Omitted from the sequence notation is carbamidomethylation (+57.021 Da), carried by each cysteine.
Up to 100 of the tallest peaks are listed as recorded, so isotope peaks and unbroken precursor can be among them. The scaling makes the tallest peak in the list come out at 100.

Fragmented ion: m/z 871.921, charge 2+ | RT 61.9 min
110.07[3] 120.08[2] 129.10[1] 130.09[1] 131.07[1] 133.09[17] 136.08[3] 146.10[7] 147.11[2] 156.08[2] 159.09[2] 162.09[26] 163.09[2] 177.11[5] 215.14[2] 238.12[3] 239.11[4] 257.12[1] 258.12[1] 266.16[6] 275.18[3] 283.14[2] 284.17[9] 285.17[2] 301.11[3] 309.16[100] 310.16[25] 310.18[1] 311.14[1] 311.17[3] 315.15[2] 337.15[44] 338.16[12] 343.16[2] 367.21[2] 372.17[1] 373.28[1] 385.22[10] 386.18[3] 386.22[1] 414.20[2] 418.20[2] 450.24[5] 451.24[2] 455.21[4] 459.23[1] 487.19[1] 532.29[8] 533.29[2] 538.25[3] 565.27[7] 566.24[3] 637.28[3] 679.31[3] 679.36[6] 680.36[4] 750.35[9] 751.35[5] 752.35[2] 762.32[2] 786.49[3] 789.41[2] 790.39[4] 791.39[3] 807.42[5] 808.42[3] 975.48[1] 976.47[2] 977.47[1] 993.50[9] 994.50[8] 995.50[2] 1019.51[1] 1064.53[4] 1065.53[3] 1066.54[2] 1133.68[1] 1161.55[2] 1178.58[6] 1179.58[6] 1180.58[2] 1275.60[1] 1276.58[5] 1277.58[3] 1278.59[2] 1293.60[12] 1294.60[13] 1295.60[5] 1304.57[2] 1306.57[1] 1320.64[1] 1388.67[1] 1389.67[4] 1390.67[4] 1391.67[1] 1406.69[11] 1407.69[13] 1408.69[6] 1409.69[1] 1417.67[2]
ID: (+26)-FYIDNAWQFFTHK (confidence 90%)
PTMs: an acetaldehyde adduct on the N-terminus; Share of listed intensity explained: 82%; Cleavages seen: 11 of 12; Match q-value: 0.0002; Order taken from the database: F1-Y2
Fragment matches: 147.11 is y1+; 284.17 is y2+; 385.22 is y3+; 532.29 is y4+; 679.36 is y5+; 807.42 is y6+; 993.50 is y7+; 1064.53 is y8+; 1178.58 is y9+; 1293.60 is y10+; 1406.69 is y11+; 337.15 is b2+; 450.24 is b3+; 565.27 is b4+; 679.31 is b5+; 750.35 is b6+; 129.10 is y1-H2O+; 130.09 is y1-NH3+; 266.16 is y2-H2O+; 367.21 is y3-H2O+; 789.41 is y6-H2O+; 790.39 is y6-NH3+; 975.48 is y7-H2O+; 976.47 is y7-NH3+; 1161.55 is y9-NH3+; 1275.60 is y10-H2O+; 1276.58 is y10-NH3+; 1388.67 is y11-H2O+; 1389.67 is y11-NH3+; 146.10 is a1+; 309.16 is a2+; 239.11 is internal TH; 258.12 is internal AW; 301.11 is internal DNA; 315.15 is internal WQ; 343.16 is internal IDN; 372.17 is internal NAW; 386.18 is internal AWQ; 414.20 is internal IDNA; 487.19 is internal DNAW; 110.07 is Imm-H; 120.08 is Imm-F; 136.08 is Imm-Y; 159.09 is Imm-W; 285.17 is y2+ 13C; 310.16 is a2+ 13C; 311.17 is a2+ 13C2; 338.16 is b2+ 13C; 386.22 is y3+ 13C; 451.24 is b3+ 13C; 533.29 is y4+ 13C; 680.36 is y5+ 13C; 751.35 is b6+ 13C; 752.35 is b6+ 13C2; 791.39 is y6-NH3+ 13C; 808.42 is y6+ 13C; 977.47 is y7-NH3+ 13C; 994.50 is y7+ 13C; 995.50 is y7+ 13C2; 1065.53 is y8+ 13C; 1066.54 is y8+ 13C2; 1179.58 is y9+ 13C; 1180.58 is y9+ 13C2; 1277.58 is y10-NH3+ 13C; 1278.59 is y10-NH3+ 13C2; 1294.60 is y10+ 13C; 1295.60 is y10+ 13C2; 1390.67 is y11-NH3+ 13C; 1391.67 is y11-NH3+ 13C2; 1407.69 is y11+ 13C; 1408.69 is y11+ 13C2; 1409.69 is y11+ 13C3

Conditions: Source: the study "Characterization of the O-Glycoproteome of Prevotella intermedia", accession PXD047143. Organism: Prevotella intermedia ATCC 25611 = DSM 20706. Sample details: strain: ATCC 25611. Digested with trypsin. Source instrument: Orbitrap Fusion Lumos.